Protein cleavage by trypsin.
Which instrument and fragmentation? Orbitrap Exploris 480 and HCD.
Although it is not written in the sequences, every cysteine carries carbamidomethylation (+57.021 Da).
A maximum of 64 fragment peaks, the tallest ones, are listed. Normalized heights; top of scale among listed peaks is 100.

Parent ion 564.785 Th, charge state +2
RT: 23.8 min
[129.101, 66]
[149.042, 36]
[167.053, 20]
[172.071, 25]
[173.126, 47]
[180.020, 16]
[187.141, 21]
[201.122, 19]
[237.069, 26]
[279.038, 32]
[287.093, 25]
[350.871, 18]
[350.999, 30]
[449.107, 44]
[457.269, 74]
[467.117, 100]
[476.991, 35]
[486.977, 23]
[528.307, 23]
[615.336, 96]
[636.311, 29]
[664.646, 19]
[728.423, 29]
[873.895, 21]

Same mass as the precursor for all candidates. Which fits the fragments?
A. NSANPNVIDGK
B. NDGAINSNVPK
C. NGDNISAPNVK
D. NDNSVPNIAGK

NGDNISAPNVK, candidate C. Matched b and y ions per candidate: 0 for A, 2 for B, 6 for C and 0 for D.

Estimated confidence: 0.99
Annotation: y1-18 at 129.10; b2 at 172.07; b3 at 287.09; y4 at 457.27; y5 at 528.31; y6 at 615.34; y7 at 728.42